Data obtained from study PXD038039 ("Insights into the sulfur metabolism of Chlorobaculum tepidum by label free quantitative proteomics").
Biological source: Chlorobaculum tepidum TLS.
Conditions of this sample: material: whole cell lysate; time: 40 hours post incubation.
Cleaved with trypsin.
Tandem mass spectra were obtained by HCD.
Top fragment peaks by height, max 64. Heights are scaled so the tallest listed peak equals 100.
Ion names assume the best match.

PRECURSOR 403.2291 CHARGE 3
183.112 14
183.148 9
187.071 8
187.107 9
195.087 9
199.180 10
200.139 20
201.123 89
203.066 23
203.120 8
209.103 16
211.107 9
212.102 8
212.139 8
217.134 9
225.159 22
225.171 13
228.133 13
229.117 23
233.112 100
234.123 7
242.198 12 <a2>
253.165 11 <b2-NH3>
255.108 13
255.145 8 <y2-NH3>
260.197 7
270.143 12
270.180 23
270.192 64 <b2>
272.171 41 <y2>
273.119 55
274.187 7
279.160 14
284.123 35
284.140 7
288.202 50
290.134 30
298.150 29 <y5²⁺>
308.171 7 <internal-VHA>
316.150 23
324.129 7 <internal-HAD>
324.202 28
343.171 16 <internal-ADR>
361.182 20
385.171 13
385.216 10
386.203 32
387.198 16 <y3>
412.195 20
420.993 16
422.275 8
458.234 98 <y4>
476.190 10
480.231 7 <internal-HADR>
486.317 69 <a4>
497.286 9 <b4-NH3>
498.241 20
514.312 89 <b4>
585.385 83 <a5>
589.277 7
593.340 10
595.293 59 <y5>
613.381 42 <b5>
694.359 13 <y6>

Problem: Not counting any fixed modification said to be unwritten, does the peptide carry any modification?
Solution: No, there is none to report.

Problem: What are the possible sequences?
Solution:
1. RLPFVHADRP: high

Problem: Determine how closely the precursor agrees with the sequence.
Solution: From the calculated m/z, 403.2280, an error of +2.7 ppm follows.

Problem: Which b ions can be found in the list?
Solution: b2, b4 and b5.

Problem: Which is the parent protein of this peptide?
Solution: Aminomethyltransferase (gcvT, Q8KBJ9), residues 356 to 365.